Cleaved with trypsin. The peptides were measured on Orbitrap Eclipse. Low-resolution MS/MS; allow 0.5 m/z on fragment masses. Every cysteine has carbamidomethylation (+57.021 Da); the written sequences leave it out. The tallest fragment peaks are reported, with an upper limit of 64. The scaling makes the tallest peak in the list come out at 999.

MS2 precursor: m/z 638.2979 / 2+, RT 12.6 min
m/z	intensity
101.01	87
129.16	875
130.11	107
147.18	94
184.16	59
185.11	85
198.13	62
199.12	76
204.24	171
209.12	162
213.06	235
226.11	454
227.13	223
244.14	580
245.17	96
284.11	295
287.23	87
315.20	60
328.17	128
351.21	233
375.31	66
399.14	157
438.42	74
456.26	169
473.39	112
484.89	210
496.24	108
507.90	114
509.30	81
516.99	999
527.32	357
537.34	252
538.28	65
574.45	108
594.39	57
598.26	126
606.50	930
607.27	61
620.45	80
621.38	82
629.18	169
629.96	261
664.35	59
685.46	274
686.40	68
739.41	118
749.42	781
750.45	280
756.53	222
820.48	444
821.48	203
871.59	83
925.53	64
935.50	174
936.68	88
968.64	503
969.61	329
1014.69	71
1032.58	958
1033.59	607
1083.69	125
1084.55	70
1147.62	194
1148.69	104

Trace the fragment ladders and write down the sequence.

The 2+ precursor ion, m/z 638.2979, has neutral mass 1274.581 Da.

y-ion series, C-terminus onward, starting at 19.018 (water plus a proton):
y1 147.18: +128.16 = K/Q
y2 204.24: +57.06 = G
y3 351.21: +146.97 = possibly F, or M(+15.99)
y? 537.34: +186.13 = maybe W, or A + D, or E + G, or S + V; order not shown
y? 749.42: +212.08 = maybe D + P, or L/I + V; order not shown
y? 820.48: +71.06 = A
y? 935.50: +115.02 = D
y? 1032.58: +97.08 = P
y? 1147.62: +115.04 = D
What is left from the last y ion to MH+: 127.97 = K/Q

Beginning at a proton (1.007), read the b ions from the N-terminus:
b2 244.14: +243.13 = maybe D + K/Q, or E + N, or G + W, or R + S; order not shown
b4 456.26: +212.12 = maybe D + P, or L/I + V; order not shown
b5 527.32: +71.06 = A
b7 739.41: +212.09 = maybe D + P, or L/I + V; order not shown
b? 925.53: +186.12 = maybe W, or A + D, or E + G, or S + V; order not shown
Step from the final b ion to the whole peptide (MH+ - H2O): 332.05 = a gap of unknown composition

These singly charged ions give only part of the sequence: (K/Q)DPDA<212.09><186.12><146.97>G(K/Q).

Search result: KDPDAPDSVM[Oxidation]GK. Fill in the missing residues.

Gap 212.09 -> PD (212.080)
Gap 186.12 -> SV (186.100)
Gap 146.97 -> M[Oxidation] (147.035)
Calculated mass 1274.581 Da; observed 1274.581 Da.

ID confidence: high
Assignments: 147.18 is y1; 204.24 is y2; 351.21 is y3; 537.34 is y5; 749.42 is y7; 375.31 is y7 2+; 820.48 is y8; 935.50 is y9; 1032.58 is y10; 516.99 is y10 2+; 1147.62 is y11; 574.45 is y11 2+; 244.14 is b2; 456.26 is b4; 527.32 is b5; 739.41 is b7; 925.53 is b9; 129.16 is y1-H2O; 507.90 is y10-H2O 2+; 226.11 is b2-H2O; 438.42 is b4-H2O; 509.30 is b5-H2O; 629.18 is prec-H2O 2+; 538.28 is y5 13C; 750.45 is y7 13C; 821.48 is y8 13C; 936.68 is y9 13C; 1033.59 is y10 13C; 1148.69 is y11 13C